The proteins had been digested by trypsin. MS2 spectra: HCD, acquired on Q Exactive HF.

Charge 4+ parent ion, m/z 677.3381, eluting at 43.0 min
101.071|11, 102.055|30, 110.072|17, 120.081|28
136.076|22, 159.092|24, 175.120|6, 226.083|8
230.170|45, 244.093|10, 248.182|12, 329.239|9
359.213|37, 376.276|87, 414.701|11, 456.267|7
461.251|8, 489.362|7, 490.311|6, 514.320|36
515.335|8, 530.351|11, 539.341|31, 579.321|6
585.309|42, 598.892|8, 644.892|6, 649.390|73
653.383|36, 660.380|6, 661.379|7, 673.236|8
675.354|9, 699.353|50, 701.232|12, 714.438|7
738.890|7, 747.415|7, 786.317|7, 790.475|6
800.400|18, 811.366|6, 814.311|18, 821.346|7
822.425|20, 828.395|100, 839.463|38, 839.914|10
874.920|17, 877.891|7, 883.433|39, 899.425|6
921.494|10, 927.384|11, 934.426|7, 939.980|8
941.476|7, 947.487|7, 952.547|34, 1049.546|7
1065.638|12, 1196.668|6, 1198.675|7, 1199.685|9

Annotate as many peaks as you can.
376.276 y_1; 539.341 y_2; 653.383 y_3; 839.463 y_4; 952.547 y_5; 1065.638 y_6; 738.890 y_9^2; 839.914 y_11^2; 883.433 y_12^2; 939.980 y_13^2; 359.213 b_1; 456.267 b_2; 585.309 b_3; 699.353 b_4; 828.395 b_5; 941.476 b_6; 821.346 b_12^2; 877.891 b_13^2; 874.920 y_12-NH3^2; 811.366 b_5-NH3; 800.400 a_5; 226.083 internal-EN-H2O; 244.093 internal-EN; 102.055 Imm-E; 110.072 Imm-H; 136.076 Imm-Y; 159.092 Imm-W; 230.170 whole tag

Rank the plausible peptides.
(tmt)-EPENEISSDC(cam)NHLLWNYK(tmt)
Reliability: 99%
Lower-ranked matches: -

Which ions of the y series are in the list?
y1, y2, y3, y4, y5, y6, y9, y11, y12 and y13.

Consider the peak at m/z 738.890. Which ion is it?
The peak at m/z 738.890 is y_9^2: the last 9 residues (CNHLLWNYK), charge 2+.